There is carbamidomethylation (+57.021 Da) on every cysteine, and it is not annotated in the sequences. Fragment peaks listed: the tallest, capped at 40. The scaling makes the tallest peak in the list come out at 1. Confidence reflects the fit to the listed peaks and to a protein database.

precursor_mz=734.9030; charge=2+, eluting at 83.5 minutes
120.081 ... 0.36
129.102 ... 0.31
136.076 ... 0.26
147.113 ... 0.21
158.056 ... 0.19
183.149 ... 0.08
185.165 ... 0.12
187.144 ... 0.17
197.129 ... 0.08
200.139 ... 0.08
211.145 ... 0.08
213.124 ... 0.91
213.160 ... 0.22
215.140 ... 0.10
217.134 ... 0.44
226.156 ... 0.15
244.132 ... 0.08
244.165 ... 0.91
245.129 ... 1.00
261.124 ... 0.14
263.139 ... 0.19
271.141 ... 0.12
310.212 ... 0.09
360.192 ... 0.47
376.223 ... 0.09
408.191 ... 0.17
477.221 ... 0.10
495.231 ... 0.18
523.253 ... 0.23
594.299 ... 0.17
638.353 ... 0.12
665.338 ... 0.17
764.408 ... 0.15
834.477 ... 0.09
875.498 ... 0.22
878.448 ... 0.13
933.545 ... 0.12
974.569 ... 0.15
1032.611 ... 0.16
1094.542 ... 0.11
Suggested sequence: [Carbamyl]-NLSHVAVNFSLPK
P(correct): 85%
Could also be: something unlisted (15%)
Monoisotopic mass: 1467.7834 Da; Precursor error: +5.5 ppm; Matched intensity: 40%; Bond coverage: 9 of 12; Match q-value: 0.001; Neutral mass: 1467.791 Da; Residues whose order the peaks leave open: S3-H4, F9-L11
Ions assigned:
120.081: Imm-F
129.102: y_1-H2O
147.113: y_1
158.056: b_1
226.156: y_2-H2O
244.165: y_2
271.141: b_2
477.221: b_4-H2O
495.231: b_4
594.299: b_5
665.338: b_6
764.408: b_7
875.498: y_8
878.448: b_8
974.569: y_9
1094.542: b_10-H2O

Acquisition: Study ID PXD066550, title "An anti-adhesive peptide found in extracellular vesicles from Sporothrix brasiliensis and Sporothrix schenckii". Derived from Sporothrix sp. Extracellular vesicles were isolated from two sporotrichosis agents, Sporothrix brasiliensis and Sporothrix schenckii, grown on solid medium, and their protein cargo was characterised by label-free proteomics to find shared and species-specific components. Three biological replicates per species were run, mostly in technical duplicate. The protein sample was treated with trypsin for digestion. The measurements used Orbitrap Exploris 480 as the mass spectrometer and HCD for fragmentation.